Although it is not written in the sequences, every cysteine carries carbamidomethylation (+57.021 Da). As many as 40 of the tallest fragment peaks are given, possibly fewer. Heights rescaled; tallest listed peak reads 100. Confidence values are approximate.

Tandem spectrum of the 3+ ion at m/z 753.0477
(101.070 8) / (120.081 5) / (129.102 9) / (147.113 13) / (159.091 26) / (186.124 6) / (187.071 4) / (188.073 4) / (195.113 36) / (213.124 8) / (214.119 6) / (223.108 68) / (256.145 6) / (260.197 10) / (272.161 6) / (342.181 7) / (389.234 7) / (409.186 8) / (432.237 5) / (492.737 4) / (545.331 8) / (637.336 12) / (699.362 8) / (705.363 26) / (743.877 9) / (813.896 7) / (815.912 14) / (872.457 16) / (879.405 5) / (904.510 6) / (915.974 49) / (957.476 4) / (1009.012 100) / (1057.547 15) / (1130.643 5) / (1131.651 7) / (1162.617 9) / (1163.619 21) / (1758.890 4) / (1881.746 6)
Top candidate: (+42.01)-TPWSLARPQGSCSLEGVEIK
Confidence in the match: fairly confident
Mods: acetylation on the N-terminus; Mass error: +0.2 ppm; Intensity explained: 67%; From protein: Complement factor B (CFB, P00751); Location: 26-45; Species: Homo sapiens; Residues the ladder does not order: A6-E15, G16-E18
Peak labels: 1009.01: y18++, 223.11: b2-H2O, 915.97: y17++, 159.09: immonium W, 705.36: y19+++, 872.46: y16++, 1057.55: y19++, 815.91: y15++, 147.11: y1, 260.20: y2, 129.10: y1-H2O, 545.33: y5, 101.07: immonium Q, 213.12: a2, 409.19: b3-H2O, 272.16: internal SLA, 187.07: internal EG

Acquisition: Source species: Homo sapiens. Fragmentation = HCD.